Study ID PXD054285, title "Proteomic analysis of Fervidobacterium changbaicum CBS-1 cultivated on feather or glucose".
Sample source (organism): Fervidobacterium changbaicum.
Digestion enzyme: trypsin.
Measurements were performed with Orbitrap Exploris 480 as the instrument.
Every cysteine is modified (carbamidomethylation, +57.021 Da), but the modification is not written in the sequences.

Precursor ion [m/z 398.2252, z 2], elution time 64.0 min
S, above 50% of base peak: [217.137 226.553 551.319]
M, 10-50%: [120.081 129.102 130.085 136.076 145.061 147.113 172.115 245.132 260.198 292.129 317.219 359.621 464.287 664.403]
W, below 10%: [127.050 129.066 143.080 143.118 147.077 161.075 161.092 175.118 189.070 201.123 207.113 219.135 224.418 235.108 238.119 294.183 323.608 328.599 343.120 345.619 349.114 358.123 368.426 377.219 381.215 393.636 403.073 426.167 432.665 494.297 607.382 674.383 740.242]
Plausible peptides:
  MLSFGLK (prob. 99%)
Calculated monoisotopic mass: 794.4360 Da; Precursor error: -0.3 ppm; Bond coverage: 6 of 6; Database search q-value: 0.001; Taxon: Fervidobacterium changbaicum; Stretches of unproven order: none
Ions assigned: immonium F (120.08), y1-H2O (129.10), y1-NH3 (130.09), y1 (147.11), internal-LS (201.12), internal-SF-CO (207.11), a2 (217.14), internal-SF (235.11), b2 (245.13), y2 (260.20), internal-SFG (292.13), y3 (317.22), y4 (464.29), y5 (551.32), y6 (664.40)